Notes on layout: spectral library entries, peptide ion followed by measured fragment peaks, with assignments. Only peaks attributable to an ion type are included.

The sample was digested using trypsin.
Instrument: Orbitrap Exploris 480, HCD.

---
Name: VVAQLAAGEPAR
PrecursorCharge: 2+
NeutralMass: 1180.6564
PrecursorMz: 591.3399
mz_values: [101.072, 157.135, 171.114, 171.150, 175.120, 185.130, 199.145, 200.104, 242.151, 270.182, 313.189, 326.186, 343.210, 384.226, 398.243, 412.257, 447.746, 492.272, 511.328, 529.276, 583.288, 600.313, 671.350, 784.435, 895.470, 912.495, 983.533]
intensity_values: [67, 27, 38, 441, 76, 45, 415, 242, 36, 108, 115, 63, 236, 34, 100, 86, 108, 61, 51, 369, 34, 543, 999, 720, 82, 236, 634]
ion: ["immonium Q", "int(LA-CO)", "int(VA)", "a2", "y1", "int(LA)", "b2", "int(AQ)", "int(QL)", "b3", "int(AQL)", "y3-NH3", "y3", "int(AQLA)", "b4", "int(VAQL)", "y9-H2O^2", "y10^2", "b5", "y5", "y6-NH3", "y6", "y7", "y8", "y9-NH3", "y9", "y10"]
ID confidence: almost certain, 99%

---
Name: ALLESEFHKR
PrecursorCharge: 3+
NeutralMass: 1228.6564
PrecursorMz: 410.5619
mz_values: [102.055, 110.072, 120.081, 157.134, 175.120, 185.129, 189.088, 199.073, 199.182, 215.140, 217.082, 220.642, 227.177, 243.135, 266.162, 294.177, 303.215, 312.157, 330.168, 349.692, 358.698, 393.210, 402.214, 440.275, 457.730, 466.735, 501.213, 514.272, 523.277, 579.821, 587.345, 716.390, 785.412, 786.394, 803.420, 914.452, 932.463]
intensity_values: [77, 55, 250, 999, 193, 312, 29, 39, 108, 375, 52, 26, 33, 230, 21, 76, 120, 23, 25, 42, 33, 27, 424, 227, 450, 391, 24, 60, 656, 49, 262, 144, 28, 42, 721, 47, 243]
ion: ["immonium E", "immonium H", "immonium F", "a2", "y1", "b2", "int(ES-CO)", "int(ES-H2O)", "int(LL-CO)", "int(LE-CO)", "int(ES)", "y3^2", "int(LL)", "int(LE)", "int(HK)", "y4^2", "y2", "int(LES-H2O)", "int(LES)", "y5-H2O^2", "y5^2", "y6-H2O^2", "y6^2", "y3", "y7-H2O^2", "y7^2", "int(SEFH)", "y8-H2O^2", "y8^2", "y9^2", "y4", "y5", "y6-H2O", "y6-NH3", "y6", "y7-H2O", "y7"]
ID confidence: almost certain, 99%

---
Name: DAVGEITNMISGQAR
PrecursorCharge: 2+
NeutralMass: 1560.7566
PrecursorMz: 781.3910
mz_values: [112.087, 159.078, 175.120, 187.072, 246.156, 286.143, 431.239, 472.211, 518.270, 631.358, 762.387, 876.436, 977.488, 1090.575, 1276.637]
intensity_values: [101, 162, 232, 419, 145, 323, 163, 278, 450, 284, 202, 460, 999, 568, 550]
ion: ["immonium R-NH3", "a2", "y1", "b2", "y2", "b3", "y4", "b5", "y5", "y6", "y7", "y8", "y9", "y10", "y12"]
ID confidence: almost certain, 99%

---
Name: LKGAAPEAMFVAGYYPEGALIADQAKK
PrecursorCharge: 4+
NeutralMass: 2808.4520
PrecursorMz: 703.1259
mz_values: [104.054, 120.081, 129.103, 136.077, 147.114, 171.115, 193.098, 199.110, 219.151, 221.093, 227.103, 228.136, 247.145, 292.131, 298.141, 328.200, 355.162, 369.713, 384.156, 429.181, 435.235, 441.285, 455.194, 468.246, 474.307, 508.769, 572.323, 581.333, 589.335, 612.344, 620.852, 660.373, 667.382, 675.323, 738.422, 773.456, 783.914, 784.417, 812.428, 847.947, 869.460, 886.542, 897.483, 957.579, 971.024, 1014.602, 1016.531, 1115.591, 1143.646, 1240.698, 1403.767]
intensity_values: [205, 689, 174, 541, 48, 41, 45, 43, 98, 57, 92, 33, 53, 235, 76, 92, 44, 71, 65, 41, 60, 120, 72, 51, 74, 70, 47, 45, 80, 31, 999, 191, 74, 55, 297, 160, 65, 68, 348, 472, 474, 130, 149, 43, 46, 168, 388, 48, 94, 819, 72]
ion: ["immonium M", "immonium F", "y1-H2O", "immonium Y", "y1", "int(VA)", "int(GY-CO)", "int(PE-CO)", "int(FV-CO)", "int(GY)", "int(PE)", "int(VAG)", "int(FV)", "int(AGY)", "int(APE)", "int(QAK)", "int(PEGA)", "b8^2", "int(GYY)", "int(PEAM)", "b9^2", "b5", "int(AGYY)", "int(PEGAL)", "y4", "b10^2", "y11^2", "int(PEGALI)", "y5", "y12-NH3^2", "y12^2", "y6", "b7", "int(PEAMFV)", "b8", "y7", "y14^2", "y14^2 M+1", "y15^2", "y16^2", "b9", "y8", "y17^2", "y9", "y18^2", "y10", "b10", "b11", "y11", "y12", "y13"]
ID confidence: almost certain, 99%